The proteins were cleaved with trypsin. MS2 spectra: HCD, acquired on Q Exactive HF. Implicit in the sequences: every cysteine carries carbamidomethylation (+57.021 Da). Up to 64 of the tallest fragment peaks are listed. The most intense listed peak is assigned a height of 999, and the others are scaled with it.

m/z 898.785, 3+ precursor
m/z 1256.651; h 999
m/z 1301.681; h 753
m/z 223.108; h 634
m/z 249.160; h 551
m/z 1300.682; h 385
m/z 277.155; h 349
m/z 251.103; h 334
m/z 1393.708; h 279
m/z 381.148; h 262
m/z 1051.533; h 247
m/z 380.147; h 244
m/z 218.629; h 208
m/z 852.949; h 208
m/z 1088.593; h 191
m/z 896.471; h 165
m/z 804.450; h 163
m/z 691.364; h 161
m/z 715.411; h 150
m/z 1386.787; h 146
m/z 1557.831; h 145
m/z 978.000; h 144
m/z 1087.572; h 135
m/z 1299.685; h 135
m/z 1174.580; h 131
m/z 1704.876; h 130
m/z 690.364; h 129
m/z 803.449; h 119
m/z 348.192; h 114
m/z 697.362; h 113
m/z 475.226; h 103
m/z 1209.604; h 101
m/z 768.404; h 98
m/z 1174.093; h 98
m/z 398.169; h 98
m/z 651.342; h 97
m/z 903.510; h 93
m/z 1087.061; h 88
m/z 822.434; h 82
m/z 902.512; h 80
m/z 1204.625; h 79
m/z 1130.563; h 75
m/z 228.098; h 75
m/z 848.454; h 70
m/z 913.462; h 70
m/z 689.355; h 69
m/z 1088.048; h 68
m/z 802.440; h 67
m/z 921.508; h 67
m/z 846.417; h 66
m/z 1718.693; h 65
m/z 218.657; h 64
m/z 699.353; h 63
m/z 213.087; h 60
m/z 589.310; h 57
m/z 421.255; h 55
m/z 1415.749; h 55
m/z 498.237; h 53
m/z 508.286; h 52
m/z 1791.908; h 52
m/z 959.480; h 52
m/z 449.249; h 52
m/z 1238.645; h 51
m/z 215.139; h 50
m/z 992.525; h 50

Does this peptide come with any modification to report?
None.

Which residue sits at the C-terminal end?
R, that is, arginine.

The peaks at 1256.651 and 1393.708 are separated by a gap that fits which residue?
The gap comes to 137.057. The residue that fits is histidine (H), residue mass 137.059.

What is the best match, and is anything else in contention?
LYASSAFYSPTLHPTVEDQVELAR
Est. probability: 99%

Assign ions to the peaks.
y11 = 1256.651, a2 = 249.160, b2 = 277.155, y12 = 1393.708, y18++ = 1051.533, y15++ = 852.949, y16++ = 896.471, y6 = 715.411, y17++ = 978.000, y19++ isotope = 1087.572, b3 = 348.192, y12++ = 697.362, y22++ = 1209.604, y21++ = 1174.093, internal FYS = 398.169, y19++ = 1087.061, y20++ = 1130.563, y8 = 959.480, internal PTLH = 449.249, y11-H2O = 1238.645

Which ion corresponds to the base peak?
m/z: 1256.651 | Ion: y11 | Description: the last 11 residues (PTVEDQVELAR), charge 1+

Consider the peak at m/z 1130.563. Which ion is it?
Peak m/z 1130.563 -> y20++: the last 20 residues (SAFYSPTLHPTVEDQVELAR), charge 2+.

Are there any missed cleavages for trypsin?
Zero missed sites.

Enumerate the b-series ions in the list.
b2 and b3.